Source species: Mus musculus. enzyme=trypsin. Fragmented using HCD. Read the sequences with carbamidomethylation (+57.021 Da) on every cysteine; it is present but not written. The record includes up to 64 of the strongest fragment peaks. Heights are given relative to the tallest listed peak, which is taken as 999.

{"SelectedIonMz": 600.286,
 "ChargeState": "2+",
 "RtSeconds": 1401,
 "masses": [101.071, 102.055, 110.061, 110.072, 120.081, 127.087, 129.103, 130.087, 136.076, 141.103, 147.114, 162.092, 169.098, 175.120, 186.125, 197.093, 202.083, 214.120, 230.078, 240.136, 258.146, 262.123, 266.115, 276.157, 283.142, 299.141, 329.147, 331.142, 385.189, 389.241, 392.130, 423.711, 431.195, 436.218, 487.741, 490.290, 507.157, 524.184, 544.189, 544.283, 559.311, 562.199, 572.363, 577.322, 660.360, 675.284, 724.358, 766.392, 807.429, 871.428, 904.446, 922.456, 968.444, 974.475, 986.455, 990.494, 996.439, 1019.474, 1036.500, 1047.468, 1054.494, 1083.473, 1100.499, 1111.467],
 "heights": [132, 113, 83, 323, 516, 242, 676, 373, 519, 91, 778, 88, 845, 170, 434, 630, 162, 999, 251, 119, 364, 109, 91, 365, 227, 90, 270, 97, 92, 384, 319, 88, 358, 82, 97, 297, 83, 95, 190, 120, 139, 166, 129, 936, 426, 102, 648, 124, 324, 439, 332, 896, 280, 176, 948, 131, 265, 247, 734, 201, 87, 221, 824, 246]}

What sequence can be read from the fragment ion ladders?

Since the precursor at m/z 600.286 has charge 2+, its neutral mass is 1198.557 Da.

y series, reading in from the C-terminus, initial value water plus a proton (19.018):
y1 147.114: +128.096 = K
y2 276.157: +129.043 = E
y3 389.241: +113.084 = L/I
y4 490.290: +101.049 = T
y5 577.322: +87.032 = S
y6 724.358: +147.036 = M(+15.99)
y7 871.428: +147.070 = F
y8 986.455: +115.027 = tentatively D
y9 1100.499: +114.044 = N
From the last y ion to the intact peptide (MH+): 99.07 = V

b series, N-terminal end first, starting from the mass of a proton (1.007):
b2 214.120: +213.113 = a gap, perhaps G + R, or N + V
b3 329.147: +115.027 = tentatively D

Sequence with mass gaps: VN<gap 115.027>FM(ox)STLEK. Mass does not tell L from I, so L stands for either.

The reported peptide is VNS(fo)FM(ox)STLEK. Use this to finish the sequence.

115.027 = S(fo) (calculated 115.027)
Whole peptide: calculated 1198.554 Da, measured 1198.557.

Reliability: probable
Peaks accounted for:
immonium E 102.06
immonium F 120.08
y1-H2O 129.10
y1-NH3 130.09
y1 147.11
a2 186.13
b2-NH3 197.09
internal-NS(fo)-CO 202.08
b2 214.12
internal-NS(fo) 230.08
y2-H2O 258.15
y2 276.16
b3 329.15
y3 389.24
y7^2 436.22
y4 490.29
internal-NS(fo)FM(ox) 524.18
y5-H2O 559.31
y5 577.32
y6-CH4SO 660.36
y6 724.36
y7-CH4SO 807.43
y7 871.43
y8-CH4SO 922.46
y8-H2O 968.44
y8 986.46
y9-CH4SO 1036.50
y9-NH3 1083.47
y9 1100.50